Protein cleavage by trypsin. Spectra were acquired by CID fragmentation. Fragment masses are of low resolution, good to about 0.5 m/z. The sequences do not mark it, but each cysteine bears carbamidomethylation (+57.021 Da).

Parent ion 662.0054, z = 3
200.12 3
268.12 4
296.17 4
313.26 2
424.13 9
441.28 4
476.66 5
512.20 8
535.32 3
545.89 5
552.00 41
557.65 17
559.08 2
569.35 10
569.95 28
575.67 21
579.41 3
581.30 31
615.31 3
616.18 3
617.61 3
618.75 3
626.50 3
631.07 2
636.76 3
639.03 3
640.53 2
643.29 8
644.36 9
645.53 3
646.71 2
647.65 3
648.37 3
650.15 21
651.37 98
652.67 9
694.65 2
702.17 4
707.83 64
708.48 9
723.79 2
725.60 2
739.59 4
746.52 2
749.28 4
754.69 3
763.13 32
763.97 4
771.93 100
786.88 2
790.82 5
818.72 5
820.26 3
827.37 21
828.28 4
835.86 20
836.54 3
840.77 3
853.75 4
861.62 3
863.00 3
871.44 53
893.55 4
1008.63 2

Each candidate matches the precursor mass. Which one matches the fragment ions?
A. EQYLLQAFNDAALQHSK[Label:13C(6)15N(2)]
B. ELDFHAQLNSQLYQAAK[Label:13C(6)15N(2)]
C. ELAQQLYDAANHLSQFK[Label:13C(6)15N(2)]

C

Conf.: 99%
Identified fragments:
b3-H2O 296.17
b4-H2O 424.13
y14³⁺ 557.65
y10²⁺ 569.95
y15-H2O³⁺ or y15-NH3³⁺ 575.67
y15³⁺ 581.30
y11²⁺ 651.37
y12²⁺ 707.83
y13-H2O²⁺ 763.13
y13²⁺ 771.93
y14-NH3²⁺ or y14-H2O²⁺ 827.37
y14²⁺ 835.86
y15²⁺ 871.44